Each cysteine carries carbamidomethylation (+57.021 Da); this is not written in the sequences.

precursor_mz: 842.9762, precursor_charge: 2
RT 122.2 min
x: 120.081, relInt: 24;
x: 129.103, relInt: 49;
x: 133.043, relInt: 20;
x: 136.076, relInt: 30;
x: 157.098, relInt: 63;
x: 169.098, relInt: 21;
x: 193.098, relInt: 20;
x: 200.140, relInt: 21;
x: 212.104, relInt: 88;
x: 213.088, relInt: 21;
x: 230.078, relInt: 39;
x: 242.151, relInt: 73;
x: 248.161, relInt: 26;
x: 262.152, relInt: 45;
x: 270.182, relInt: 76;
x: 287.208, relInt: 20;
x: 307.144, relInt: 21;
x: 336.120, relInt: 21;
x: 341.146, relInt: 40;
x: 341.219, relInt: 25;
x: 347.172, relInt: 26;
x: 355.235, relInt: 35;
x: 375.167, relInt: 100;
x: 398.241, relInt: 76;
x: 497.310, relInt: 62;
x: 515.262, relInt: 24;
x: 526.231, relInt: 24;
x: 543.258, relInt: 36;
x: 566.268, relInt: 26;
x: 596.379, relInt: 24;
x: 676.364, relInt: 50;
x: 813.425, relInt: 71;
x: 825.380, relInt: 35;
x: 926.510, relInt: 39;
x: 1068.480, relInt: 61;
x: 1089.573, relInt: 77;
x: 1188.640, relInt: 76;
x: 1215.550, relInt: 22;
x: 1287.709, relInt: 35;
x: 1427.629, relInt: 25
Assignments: 1089.573 y9, 1188.640 y10, 398.241 b3, 270.182 b2, 242.151 int. LQ, 813.425 y7, 157.098 b1, 497.310 b4, 676.364 y6, 129.103 a1, 926.510 y8, 1287.709 y11, 136.076 Imm-Y, 248.161 y2, 341.219 int. LQV, 596.379 b5
Proposed sequence: [Carbamyl]-LLQVVYLHSNNITK
Confidence: 0.85
Next best: none of these [0.15]
Calculated mass: 1683.9308 Da
Bond coverage: 9 of 13
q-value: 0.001
Organism: Homo sapiens
Neutral mass: 1683.938 Da
Residues whose order the peaks leave open: S9-I12, T13-K14

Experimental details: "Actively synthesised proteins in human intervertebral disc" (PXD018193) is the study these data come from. Organism of origin: Homo sapiens. The sample: material: annulus fibrosus; clinical group: adolescent idiopathic scoliosis (young, non-degenerated); treatment: ex vivo explant culture with heavy arginine and lysine in hypoxia (1% oxygen); time: 7 days; medium: arginine- and lysine-free alpha-MEM with 10% dialysed FBS, Arg6 and Lys4. Proteolytic enzyme: trypsin. The spectra come from Orbitrap Fusion Lumos, and fragmentation was by HCD.